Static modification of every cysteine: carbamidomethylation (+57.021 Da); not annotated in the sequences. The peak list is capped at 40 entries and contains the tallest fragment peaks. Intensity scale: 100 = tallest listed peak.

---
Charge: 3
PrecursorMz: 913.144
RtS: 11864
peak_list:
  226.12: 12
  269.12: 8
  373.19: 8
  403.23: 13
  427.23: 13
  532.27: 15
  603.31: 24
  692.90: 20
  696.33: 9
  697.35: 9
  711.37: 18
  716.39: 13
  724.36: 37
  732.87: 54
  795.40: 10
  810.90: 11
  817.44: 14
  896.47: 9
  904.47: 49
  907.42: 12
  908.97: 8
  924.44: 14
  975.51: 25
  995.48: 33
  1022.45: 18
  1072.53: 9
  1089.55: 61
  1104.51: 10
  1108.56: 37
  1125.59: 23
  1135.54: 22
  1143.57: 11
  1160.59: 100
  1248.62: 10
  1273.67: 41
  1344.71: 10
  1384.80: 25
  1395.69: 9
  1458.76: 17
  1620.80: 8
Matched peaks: 403.23 is y3 +VER; 532.27 is y4 +E; 603.31 is y5 +A; 716.39 is y6 +L; 817.44 is y7 +T; 904.47 is y8 +S; 975.51 is y9 +A; 1089.55 is y10 +N; 1160.59 is y11 +A; 1273.67 is y12 +I; 1344.71 is y13 +A; 1458.76 is y14 +N; 427.23 is b5; 696.33 is b8 +PGD; 795.40 is b9 +V; 924.44 is b10 +E; 995.48 is b11 +A; 1108.56 is b12 +I; 697.35 is b14 2+ +K(carb)N; 732.87 is b15 2+ +A; 1072.53 is y10-NH3; 1143.57 is y11-NH3; 226.12 is b3-NH3; 724.36 is b15-NH3 2+; 908.97 is b19-NH3 2+
First choice: KGGPSPGDVEAIK(carb)NAIANASTLAEVER
How sure: 99%
Could also be: none found
Modifications: carbamylation on K13; Chemical formula: C115H193N35O42; Monoisotopic mass: 2736.4042 Da; Intensity explained: 75%; Cleavages seen: 18 of 26; Organism: Homo sapiens; Order not shown by the fragments: K1-S5, P6-D8, V25-R27

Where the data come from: The origin of the sample is Homo sapiens. The digest was prepared with trypsin. The peptide ions were fragmented by HCD.